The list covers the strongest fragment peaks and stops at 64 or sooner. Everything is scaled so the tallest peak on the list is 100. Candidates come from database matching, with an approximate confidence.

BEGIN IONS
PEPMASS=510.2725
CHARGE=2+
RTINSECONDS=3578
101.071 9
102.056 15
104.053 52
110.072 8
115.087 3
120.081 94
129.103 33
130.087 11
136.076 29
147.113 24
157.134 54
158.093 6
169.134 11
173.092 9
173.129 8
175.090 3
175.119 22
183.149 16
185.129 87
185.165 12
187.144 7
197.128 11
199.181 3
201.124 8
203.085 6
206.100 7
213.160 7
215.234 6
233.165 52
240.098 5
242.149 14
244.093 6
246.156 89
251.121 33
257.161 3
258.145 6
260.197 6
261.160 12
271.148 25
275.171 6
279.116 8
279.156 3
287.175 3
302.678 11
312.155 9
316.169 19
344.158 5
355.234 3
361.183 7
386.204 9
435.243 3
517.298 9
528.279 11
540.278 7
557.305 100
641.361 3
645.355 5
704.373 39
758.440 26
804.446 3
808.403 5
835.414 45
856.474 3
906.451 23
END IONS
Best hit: IAMFPVDAR
Reliability: 0.99
Modified residues: none; Formula: C46H74N12O12S; Calculated monoisotopic mass: 1018.5270 Da; Error: +3.4 ppm; Bond coverage: 7 of 8; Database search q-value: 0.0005; Observed mass: 1018.530 Da
Annotation: 104.053 [immonium M] | 120.081 [immonium F] | 157.134 [a2] | 158.093 [y1-NH3] | 169.134 [internal PV-CO] | 175.090 [internal AM-CO] | 175.119 [y1] | 185.129 [b2] | 197.128 [internal PV] | 203.085 [internal AM] | 246.156 [y2] | 251.121 [internal MF-CO] | 279.116 [internal MF] | 279.156 [y5(2+)] | 312.155 [internal PVD] | 316.169 [b3] | 344.158 [y3-NH3] | 361.183 [y3] | 540.278 [y5-NH3] | 557.305 [y5] | 704.373 [y6] | 835.414 [y7] | 906.451 [y8]

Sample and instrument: Sample details: organism: mouse gut metagenome; material: faeces. The sample was digested using trypsin. Setup: Q Exactive HF, HCD.